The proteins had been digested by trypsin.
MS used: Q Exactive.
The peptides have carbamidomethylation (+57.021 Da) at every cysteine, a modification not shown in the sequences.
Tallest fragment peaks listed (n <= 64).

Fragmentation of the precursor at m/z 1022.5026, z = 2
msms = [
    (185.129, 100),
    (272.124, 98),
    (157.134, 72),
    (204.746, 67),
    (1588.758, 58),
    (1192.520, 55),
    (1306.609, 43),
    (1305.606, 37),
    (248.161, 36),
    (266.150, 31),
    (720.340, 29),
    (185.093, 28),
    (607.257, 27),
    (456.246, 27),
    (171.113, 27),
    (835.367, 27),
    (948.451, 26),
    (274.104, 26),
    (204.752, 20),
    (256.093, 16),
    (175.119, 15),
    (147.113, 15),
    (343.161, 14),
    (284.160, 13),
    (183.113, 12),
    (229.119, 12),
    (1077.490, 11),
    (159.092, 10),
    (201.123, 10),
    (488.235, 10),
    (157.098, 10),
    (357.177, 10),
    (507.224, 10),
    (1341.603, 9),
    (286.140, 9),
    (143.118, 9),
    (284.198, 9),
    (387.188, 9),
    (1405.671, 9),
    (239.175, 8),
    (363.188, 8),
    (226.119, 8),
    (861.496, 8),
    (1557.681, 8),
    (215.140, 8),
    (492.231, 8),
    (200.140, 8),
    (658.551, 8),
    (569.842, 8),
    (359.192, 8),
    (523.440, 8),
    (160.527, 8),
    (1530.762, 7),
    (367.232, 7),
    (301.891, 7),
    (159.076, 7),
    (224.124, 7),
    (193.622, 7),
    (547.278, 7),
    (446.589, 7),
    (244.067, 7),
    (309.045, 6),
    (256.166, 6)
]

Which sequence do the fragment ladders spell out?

Charge 2+ and m/z 1022.5026 put the neutral mass of the precursor at 2042.991 Da.

y fragments, read from the C-terminus, starting with one water and one proton (19.018):
y1 147.113: +128.095 = K
y2 248.161: +101.048 = T
y3 363.188: +115.027 = D
y4 492.231: +129.043 = E
y5 607.257: +115.026 = D
y6 720.340: +113.083 = L/I
y7 835.367: +115.027 = D
y8 948.451: +113.084 = L/I
y9 1077.490: +129.039 = E
y10 1192.520: +115.030 = D
y11 1305.606: +113.086 = L/I
y ion 1588.758: +283.152 = a gap that may be P + W (this step gives no order)
From the final y ion to the full peptide (MH+): 455.24 = unidentified residues

We read the b series from the N-terminus, starting from a proton (1.007):
b2 185.129: +184.122 = a gap that may be A + L/I (this step gives no order)
b3 284.198: +99.069 = V
b5 456.246: +172.048 = a gap that may be D + G (this step gives no order)

Putting the steps together: <184.122>V<172.048><283.152>LDELDLDEDTK. This is not a full sequence. Any L could be I.

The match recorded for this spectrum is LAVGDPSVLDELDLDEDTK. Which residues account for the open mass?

LA weighs 184.121, for the gap of 184.122.
GD weighs 172.048, for the gap of 172.048.
PSV weighs 283.153, for the gap of 283.152.
Its calculated mass is 2042.990 Da, and the precursor gives 2042.991.

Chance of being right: 99%
Assigned peaks:
143.118 internal AV-CO
147.113 y1+
157.098 internal VG
157.134 a2+
171.113 internal AV
185.093 internal PS
185.129 b2+
201.123 internal LD-CO
229.119 internal LD
248.161 y2+
266.150 internal PSV-H2O
272.124 internal VGD
284.160 internal PSV
284.198 b3+
343.161 internal AVGD
363.188 y3+
456.246 b5+
492.231 y4+
607.257 y5+
720.340 y6+
835.367 y7+
948.451 y8+
1077.490 y9+
1192.520 y10+
1305.606 y11+
1306.609 y11+ iso1
1588.758 y14+